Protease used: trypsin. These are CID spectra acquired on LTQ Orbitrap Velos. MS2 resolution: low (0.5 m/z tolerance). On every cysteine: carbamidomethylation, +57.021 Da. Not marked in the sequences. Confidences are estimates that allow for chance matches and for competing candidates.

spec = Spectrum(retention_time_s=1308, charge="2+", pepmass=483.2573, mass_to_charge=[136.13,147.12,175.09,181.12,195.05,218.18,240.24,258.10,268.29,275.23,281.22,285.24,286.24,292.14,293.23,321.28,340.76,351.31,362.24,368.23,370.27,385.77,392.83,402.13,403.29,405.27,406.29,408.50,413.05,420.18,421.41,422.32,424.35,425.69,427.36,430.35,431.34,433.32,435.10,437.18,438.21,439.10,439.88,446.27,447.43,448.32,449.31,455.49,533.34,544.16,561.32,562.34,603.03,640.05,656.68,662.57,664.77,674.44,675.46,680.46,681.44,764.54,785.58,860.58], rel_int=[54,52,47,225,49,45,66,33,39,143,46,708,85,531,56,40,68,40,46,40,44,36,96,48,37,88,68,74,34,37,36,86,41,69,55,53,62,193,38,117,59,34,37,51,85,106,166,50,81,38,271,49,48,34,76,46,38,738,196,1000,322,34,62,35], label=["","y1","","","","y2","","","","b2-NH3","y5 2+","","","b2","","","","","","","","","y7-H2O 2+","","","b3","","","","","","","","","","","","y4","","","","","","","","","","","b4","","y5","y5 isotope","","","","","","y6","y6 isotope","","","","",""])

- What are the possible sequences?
    YQLQSQAK	confident

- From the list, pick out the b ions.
  b2, b3 and b4.

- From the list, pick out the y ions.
  y1, y2, y4, y5 and y6.